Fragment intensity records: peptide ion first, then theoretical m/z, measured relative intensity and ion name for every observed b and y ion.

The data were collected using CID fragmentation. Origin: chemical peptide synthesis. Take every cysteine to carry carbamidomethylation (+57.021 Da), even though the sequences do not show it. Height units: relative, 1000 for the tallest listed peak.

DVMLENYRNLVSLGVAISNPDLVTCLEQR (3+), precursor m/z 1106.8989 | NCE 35
432.220 / 60 (y(3)), 545.304 / 50 (y(4)), 568.264 / 10 (b(9)++)
588.270 / 20 (b(5)), 615.811 / 20 (y(10)++), 624.806 / 30 (b(10)++)
672.832 / 20 (y(11)++), 674.340 / 70 (b(11)++), 702.313 / 20 (b(6))
705.335 / 120 (y(5)), 716.348 / 60 (y(12)++), 717.856 / 20 (b(12)++)
772.891 / 60 (y(13)++), 774.398 / 40 (b(13)++), 802.909 / 340 (b(14)++)
806.383 / 430 (y(6)), 808.409 / 80 (y(14)++), 852.443 / 370 (b(15)++)
857.943 / 50 (y(15)++), 865.376 / 20 (b(7)), 886.454 / 80 (y(16)++)
887.961 / 510 (b(16)++), 905.451 / 150 (y(7)), 942.996 / 30 (y(17)++)
944.503 / 390 (b(17)++), 986.512 / 90 (y(18)++), 988.019 / 140 (b(18)++)
1018.535 / 110 (y(8)), 1021.477 / 60 (b(8)), 1036.046 / 120 (y(19)++)
1045.041 / 50 (b(19)++), 1092.588 / 70 (y(20)++), 1093.567 / 50 (b(20)++)
1133.562 / 70 (y(9)), 1135.520 / 40 (b(9)), 1149.610 / 30 (y(21)++)
1151.081 / 30 (b(21)++), 1207.623 / 80 (b(22)++), 1227.660 / 20 (y(22)++)
1230.615 / 1000 (y(10)), 1248.604 / 200 (b(10)), 1257.157 / 110 (b(23)++)
1307.681 / 80 (b(24)++), 1309.192 / 50 (y(23)++), 1344.658 / 310 (y(11))
1347.673 / 380 (b(11)), 1366.213 / 20 (y(24)++), 1387.696 / 50 (b(25)++)
1430.735 / 10 (y(25)++), 1431.690 / 300 (y(12)), 1434.705 / 80 (b(12))
1444.238 / 100 (b(26)++), 1487.277 / 20 (y(26)++), 1508.760 / 20 (b(27)++)
1544.774 / 70 (y(13)), 1547.789 / 200 (b(13)), 1552.797 / 10 (y(27)++)
1572.789 / 80 (b(28)++), 1602.331 / 10 (y(28)++), 1604.810 / 30 (b(14))
1615.811 / 50 (y(14)), 1703.879 / 80 (b(15)), 1771.901 / 20 (y(16))
1774.916 / 40 (b(16)), 1888.000 / 40 (b(17)), 1975.032 / 20 (b(18))

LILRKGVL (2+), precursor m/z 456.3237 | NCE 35
227.175 / 220 (b(2)), 231.170 / 20 (y(2)), 340.259 / 20 (b(3))
341.242 / 30 (b(6)++), 343.240 / 330 (y(6)++), 390.776 / 350 (b(7)++)
399.782 / 860 (y(7)++), 416.287 / 80 (y(4)), 496.361 / 80 (b(4))
572.388 / 160 (y(5)), 624.456 / 150 (b(5)), 681.477 / 70 (b(6))
685.472 / 1000 (y(6)), 780.545 / 80 (b(7)), 798.556 / 80 (y(7))

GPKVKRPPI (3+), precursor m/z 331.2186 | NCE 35
132.102 / 71 (y(1)), 155.081 / 143 (b(2)), 229.155 / 179 (y(2))
255.674 / 107 (b(5)++), 283.176 / 107 (b(3)), 305.705 / 71 (y(5)++)
326.207 / 536 (y(3)), 355.240 / 179 (y(6)++), 382.245 / 357 (b(4))
419.287 / 1000 (y(7)++), 430.777 / 393 (b(8)++), 467.813 / 286 (y(8)++)
482.309 / 250 (y(4)), 610.404 / 36 (y(5))

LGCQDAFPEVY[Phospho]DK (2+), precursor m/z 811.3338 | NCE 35
262.140 / 20 (y(2)), 331.143 / 40 (b(3)), 459.202 / 40 (b(4))
505.169 / 260 (y(3)), 574.229 / 100 (b(5)), 604.238 / 120 (y(4))
645.266 / 70 (b(6)), 646.266 / 30 (y(10)++), 726.281 / 100 (y(11)++)
733.280 / 20 (y(5)), 754.792 / 30 (y(12)++), 792.334 / 280 (b(7))
830.333 / 1000 (y(6)), 977.402 / 310 (y(7)), 1018.430 / 40 (b(9))
1048.439 / 160 (y(8)), 1117.498 / 110 (b(10)), 1163.466 / 120 (y(9))
1360.528 / 30 (b(11)), 1475.555 / 10 (b(12))

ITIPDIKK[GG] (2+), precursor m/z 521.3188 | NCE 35
215.139 / 60 (b(2)), 261.156 / 20 (y(1)), 328.223 / 20 (b(3))
357.711 / 90 (y(5)++), 389.251 / 20 (y(2)), 414.253 / 300 (y(6)++)
464.777 / 50 (y(7)++), 502.335 / 70 (y(3)), 540.303 / 10 (b(5))
617.362 / 20 (y(4)), 714.414 / 1000 (y(5)), 827.499 / 120 (y(6))
928.546 / 10 (y(7))